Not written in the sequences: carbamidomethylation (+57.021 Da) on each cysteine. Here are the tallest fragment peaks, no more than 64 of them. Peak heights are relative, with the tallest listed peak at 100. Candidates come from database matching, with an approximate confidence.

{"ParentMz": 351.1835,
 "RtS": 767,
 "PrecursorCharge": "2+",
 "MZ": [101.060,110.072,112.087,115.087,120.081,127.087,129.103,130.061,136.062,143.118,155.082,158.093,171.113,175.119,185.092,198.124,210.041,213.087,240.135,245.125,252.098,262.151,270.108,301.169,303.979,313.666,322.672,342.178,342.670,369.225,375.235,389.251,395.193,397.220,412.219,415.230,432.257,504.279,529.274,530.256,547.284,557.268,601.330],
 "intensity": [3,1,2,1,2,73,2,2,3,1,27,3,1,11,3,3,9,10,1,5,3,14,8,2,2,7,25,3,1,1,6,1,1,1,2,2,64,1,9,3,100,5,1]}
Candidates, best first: {"GPDGLSR": "near certain"}
Mods: none
Elemental formula: C28H48N10O11
Calculated monoisotopic mass: 700.3504 Da
Error: +2.9 ppm
Intensity explained: 89%
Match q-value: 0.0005
Neutral mass: 700.352 Da
Order taken from the database: none
Identified fragments: {"547.284": "y5", "127.087": "a2", "432.257": "y4", "155.082": "b2", "322.672": "y6^2", "262.151": "y2", "175.119": "y1", "213.087": "int PD", "529.274": "y5-H2O", "270.108": "b3", "313.666": "y6-H2O^2", "375.235": "y3", "245.125": "y2-NH3", "185.092": "int PD-CO", "342.178": "precursor-H2O^2", "252.098": "b3-H2O", "158.093": "y1-NH3", "530.256": "y5-NH3", "415.230": "y4-NH3", "112.087": "immonium R-NH3", "342.670": "precursor-NH3^2", "143.118": "int GL-CO", "171.113": "int GL"}

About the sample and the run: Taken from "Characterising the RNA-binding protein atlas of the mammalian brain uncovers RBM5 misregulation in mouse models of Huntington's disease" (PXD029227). Sampled organism(s): Mus musculus. Recorded for this sample: material: brain hemisphere dissociated cells; genotype: wild type (R6/2 littermate); treatment: UV cross-linked (254 nm); extract: oligo(dT) pull-down of RNA-bound peptides; method: Q Exactive HF, C18 nanoLC, DDA. The digesting enzyme was trypsin. Fragmentation | HCD.